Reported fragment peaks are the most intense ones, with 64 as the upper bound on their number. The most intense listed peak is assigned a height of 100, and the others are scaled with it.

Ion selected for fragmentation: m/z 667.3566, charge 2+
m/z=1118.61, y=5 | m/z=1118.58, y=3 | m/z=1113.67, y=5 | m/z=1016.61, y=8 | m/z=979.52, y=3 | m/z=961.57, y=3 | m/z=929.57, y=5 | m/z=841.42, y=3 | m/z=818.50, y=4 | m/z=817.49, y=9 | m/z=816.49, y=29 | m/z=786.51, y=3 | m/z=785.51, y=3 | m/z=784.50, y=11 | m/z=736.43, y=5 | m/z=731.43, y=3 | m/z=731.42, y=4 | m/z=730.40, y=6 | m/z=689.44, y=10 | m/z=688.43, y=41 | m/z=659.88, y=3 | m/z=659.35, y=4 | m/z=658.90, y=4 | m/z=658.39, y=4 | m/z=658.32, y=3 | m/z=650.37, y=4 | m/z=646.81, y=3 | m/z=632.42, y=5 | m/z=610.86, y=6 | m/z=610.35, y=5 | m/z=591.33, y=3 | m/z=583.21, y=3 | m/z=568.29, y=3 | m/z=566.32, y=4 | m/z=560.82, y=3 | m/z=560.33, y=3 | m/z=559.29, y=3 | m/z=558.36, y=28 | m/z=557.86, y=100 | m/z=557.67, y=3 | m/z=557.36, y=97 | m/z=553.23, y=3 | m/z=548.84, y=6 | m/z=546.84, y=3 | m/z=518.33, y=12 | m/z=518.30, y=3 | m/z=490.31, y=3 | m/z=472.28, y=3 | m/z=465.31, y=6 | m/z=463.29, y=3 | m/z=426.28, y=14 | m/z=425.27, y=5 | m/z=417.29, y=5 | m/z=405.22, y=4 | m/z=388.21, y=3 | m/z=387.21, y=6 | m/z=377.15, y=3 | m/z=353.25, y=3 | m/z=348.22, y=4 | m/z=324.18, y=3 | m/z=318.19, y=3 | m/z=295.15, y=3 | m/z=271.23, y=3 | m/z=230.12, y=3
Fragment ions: 417.29 (y3), 688.43 (y6), 929.57 (y8), 465.31 (y8^2), 1016.61 (y9), 1113.67 (y10), 557.36 (y10^2), 318.19 (b3), 405.22 (b4), 387.21 (b4-18), 377.15 (a4), 490.31 (a5), 518.33 (y4 or b5), 816.49 (y7 or b8), 689.44 (y6 13C)
Top hit: GYPSIQGITLER [secure, 99%]
Theoretical neutral mass: 1332.7038 Da; Cleavages seen: 5 of 11; From protein: Intermembrane lipid transfer protein VPS13 (VPS13, Q07878); Residues: 3088-3099; Protein's organism: Saccharomyces cerevisiae; Precursor neutral mass: 1332.699 Da; Order not fixed by the main ion series: G1-Y2, I5-Q6, G7-T9, L10-R12

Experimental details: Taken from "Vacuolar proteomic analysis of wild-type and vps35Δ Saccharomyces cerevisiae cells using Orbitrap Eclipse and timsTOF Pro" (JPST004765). The sample originates from Saccharomyces cerevisiae. Experimental condition: strain: BY4741; material: isolated vacuoles; genotype: vps35 deletion; time: stationary phase. The proteins were cleaved with trypsin. Fragment m/z values are accurate only to about 0.5.